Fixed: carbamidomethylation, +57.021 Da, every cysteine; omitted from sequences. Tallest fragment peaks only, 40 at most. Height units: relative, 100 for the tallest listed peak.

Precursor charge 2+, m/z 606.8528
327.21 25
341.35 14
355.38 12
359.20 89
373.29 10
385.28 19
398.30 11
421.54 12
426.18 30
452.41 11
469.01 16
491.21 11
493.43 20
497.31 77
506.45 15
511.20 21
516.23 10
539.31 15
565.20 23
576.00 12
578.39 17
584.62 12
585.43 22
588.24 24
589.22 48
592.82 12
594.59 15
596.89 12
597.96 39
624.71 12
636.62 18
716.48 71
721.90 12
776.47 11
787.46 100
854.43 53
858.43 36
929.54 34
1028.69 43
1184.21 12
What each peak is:
| m/z | ion |
|---|---|
| 359.20 | y3 +PDK |
| 506.45 | y4 +F |
| 716.48 | y6 +LP |
| 787.46 | y7 +A |
| 858.43 | y8 +A |
| 929.54 | y9 +A |
| 1028.69 | y10 +V |
| 355.38 | b4 |
| 426.18 | b5 +A |
| 497.31 | b6 +A |
| 854.43 | b9 +LPF |
| 327.21 | a4 |
| 398.30 | a5 |
| 597.96 | parent-18^2 |
Best match: LAVAAALPFPDK - 98%
Modified residues: none
Calculated mass: 1211.6914 Da
Intensity explained: 60%
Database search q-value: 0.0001
Order not fixed by the main ion series: L1-A2, L7-P8, P10-K12

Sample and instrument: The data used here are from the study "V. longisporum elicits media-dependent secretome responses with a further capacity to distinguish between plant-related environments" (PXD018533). Sample organism: Verticillium longisporum. Conditions of this sample: strain: Vl43; material: culture supernatant (exoproteome); medium: simulated xylem medium; time: 4 days in test medium after 4 days pre-culture. Digestion of the proteins employed trypsin. The fragmentation method was CID, and the measurements were made on LTQ Orbitrap Velos. Fragment tolerance: 0.5 m/z.